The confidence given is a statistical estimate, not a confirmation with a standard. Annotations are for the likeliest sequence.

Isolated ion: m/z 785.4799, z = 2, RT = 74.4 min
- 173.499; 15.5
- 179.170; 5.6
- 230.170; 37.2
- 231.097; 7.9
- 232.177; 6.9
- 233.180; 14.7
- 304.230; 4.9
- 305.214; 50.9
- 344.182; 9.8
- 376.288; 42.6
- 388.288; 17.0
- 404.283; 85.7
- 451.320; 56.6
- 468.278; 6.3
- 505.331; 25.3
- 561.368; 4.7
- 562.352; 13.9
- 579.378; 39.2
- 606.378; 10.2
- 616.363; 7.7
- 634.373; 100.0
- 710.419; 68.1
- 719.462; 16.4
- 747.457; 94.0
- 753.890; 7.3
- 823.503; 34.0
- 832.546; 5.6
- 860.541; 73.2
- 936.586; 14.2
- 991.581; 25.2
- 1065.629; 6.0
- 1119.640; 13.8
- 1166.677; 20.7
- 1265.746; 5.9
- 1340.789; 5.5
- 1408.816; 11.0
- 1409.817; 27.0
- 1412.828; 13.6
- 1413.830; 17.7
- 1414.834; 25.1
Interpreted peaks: 231.097 -> int. TE | 305.214 -> whole tag | 344.182 -> int. TEI | 376.288 -> a1 | 404.283 -> b1 | 451.320 -> y1 | 505.331 -> b2 | 561.368 -> y2-H2O | 562.352 -> y2-NH3 | 579.378 -> y2 | 606.378 -> a3 | 616.363 -> b3-H2O | 634.373 -> b3 | 710.419 -> y3 | 719.462 -> a4 | 747.457 -> b4 | 823.503 -> y4 | 832.546 -> a5 | 860.541 -> b5 | 936.586 -> y5 | 991.581 -> b6 | 1065.629 -> y6 | 1119.640 -> b7 | 1166.677 -> y7
Matches:
- [+304.2071]-VTEIIMQK[+304.2071] - 99%
PTMs: a TMTpro tag on the N-terminus and a TMTpro tag on K8
Molecular formula: C58[13C]14H126N12[15N]4O19S
Bonds covered: 7 of 7

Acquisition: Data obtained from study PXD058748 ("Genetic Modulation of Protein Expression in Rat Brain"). Sample species: Rattus norvegicus. Sample conditions: material: whole brain. Cleaved with trypsin. The measurements used Orbitrap Fusion as the mass spectrometer and HCD for fragmentation.